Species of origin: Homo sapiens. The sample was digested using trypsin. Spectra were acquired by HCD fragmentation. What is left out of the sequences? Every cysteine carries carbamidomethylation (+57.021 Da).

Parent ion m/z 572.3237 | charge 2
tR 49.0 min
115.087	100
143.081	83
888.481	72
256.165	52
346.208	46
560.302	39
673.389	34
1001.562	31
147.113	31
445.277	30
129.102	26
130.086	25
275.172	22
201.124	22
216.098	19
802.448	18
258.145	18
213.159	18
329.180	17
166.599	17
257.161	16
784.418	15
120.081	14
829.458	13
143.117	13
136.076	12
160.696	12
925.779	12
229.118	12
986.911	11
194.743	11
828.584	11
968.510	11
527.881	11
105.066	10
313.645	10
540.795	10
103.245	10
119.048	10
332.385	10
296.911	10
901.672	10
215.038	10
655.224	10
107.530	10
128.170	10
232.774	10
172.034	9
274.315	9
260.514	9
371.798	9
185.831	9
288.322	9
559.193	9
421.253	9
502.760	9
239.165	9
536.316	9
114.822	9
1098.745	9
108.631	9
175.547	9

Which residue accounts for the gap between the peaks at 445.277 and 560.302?
The residue matching the gap of 115.025 is aspartate (D), residue mass 115.027.

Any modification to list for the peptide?
Yes, report carbamylation on the N-terminus.

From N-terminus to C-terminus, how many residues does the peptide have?
Its length is 10 residues.

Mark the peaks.
y1 +K = 147.113, y2 +Q = 275.172, y3 +A = 346.208, y4 +V = 445.277, y5 +D = 560.302, y6 +I = 673.389, y8 +SQ = 888.481, y9 +L = 1001.562, b1 +[Carbamyl]-V = 143.081, b2 +L = 256.165, y1-H2O = 129.102, y1-NH3 = 130.086, y2-H2O = 257.161, y2-NH3 = 258.145, y3-NH3 = 329.180, y7-NH3 = 784.418, a1 = 115.087, internal LS = 201.124, internal SQ = 216.098, internal ID = 229.118

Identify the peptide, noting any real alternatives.
[Carbamyl]-VLSQIDVAQK (prob. 0.99)

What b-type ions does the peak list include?
b1 and b2.

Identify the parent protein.
Dystrophin (DMD, P11532), residues 1440 to 1449.